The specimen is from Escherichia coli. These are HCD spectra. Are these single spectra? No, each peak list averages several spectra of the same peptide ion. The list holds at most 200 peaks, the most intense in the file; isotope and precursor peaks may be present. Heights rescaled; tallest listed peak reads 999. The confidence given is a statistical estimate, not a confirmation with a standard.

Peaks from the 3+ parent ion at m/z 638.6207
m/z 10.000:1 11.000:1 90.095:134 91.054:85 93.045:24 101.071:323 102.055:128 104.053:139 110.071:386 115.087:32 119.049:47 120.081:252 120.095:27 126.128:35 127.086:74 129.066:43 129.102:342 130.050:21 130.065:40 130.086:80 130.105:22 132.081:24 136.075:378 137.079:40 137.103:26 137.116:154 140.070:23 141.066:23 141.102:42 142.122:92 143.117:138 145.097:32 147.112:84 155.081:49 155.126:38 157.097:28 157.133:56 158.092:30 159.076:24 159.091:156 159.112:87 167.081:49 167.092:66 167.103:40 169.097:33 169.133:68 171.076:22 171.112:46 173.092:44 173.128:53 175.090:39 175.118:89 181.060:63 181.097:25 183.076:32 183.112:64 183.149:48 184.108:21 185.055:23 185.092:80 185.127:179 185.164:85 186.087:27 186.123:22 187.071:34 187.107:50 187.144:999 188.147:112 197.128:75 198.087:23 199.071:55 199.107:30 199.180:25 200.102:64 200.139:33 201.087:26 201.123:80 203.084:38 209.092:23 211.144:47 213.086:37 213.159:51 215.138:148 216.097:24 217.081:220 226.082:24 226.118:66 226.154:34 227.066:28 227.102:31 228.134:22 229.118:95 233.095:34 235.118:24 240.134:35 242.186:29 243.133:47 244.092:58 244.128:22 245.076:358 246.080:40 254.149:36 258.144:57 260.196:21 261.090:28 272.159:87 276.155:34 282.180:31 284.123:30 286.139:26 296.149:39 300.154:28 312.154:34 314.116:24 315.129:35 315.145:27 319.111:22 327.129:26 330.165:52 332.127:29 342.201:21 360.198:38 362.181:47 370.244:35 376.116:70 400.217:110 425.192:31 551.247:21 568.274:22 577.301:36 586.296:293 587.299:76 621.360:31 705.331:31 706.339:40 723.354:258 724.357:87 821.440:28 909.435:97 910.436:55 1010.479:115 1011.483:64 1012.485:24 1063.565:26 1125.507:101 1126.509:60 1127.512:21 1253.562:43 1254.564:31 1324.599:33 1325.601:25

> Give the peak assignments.
y1	185.127
y2	272.159
y3	400.217
y4	586.296
y5	723.354
y5 2+	362.181
y6	909.435
y7	1010.479
y8	1125.507
y9	1253.562
y10	1324.599
b2	215.138
b3	330.165
y2-H2O	254.149
b2-H2O	197.128
b3-H2O	312.154
a2	187.144
int(EMA-H2O)	314.116
int(AQD)	315.129
int(EMA)	332.127
int(DEM)	376.116
int(TWH)	425.192
Q immonium	101.071
E immonium	102.055
M immonium	104.053
H immonium	110.071
W immonium	159.091
a2 iso1	188.147
y4 iso1	587.299
y5 iso1	724.357
y6 iso1	910.436
y7 iso1	1011.483
y7 iso2	1012.485
y8 iso1	1126.509
y8 iso2	1127.512
y9 iso1	1254.564
y10 iso1	1325.601

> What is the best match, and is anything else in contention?
#1 TLDEMAQDTWHWQSR(+10)	99%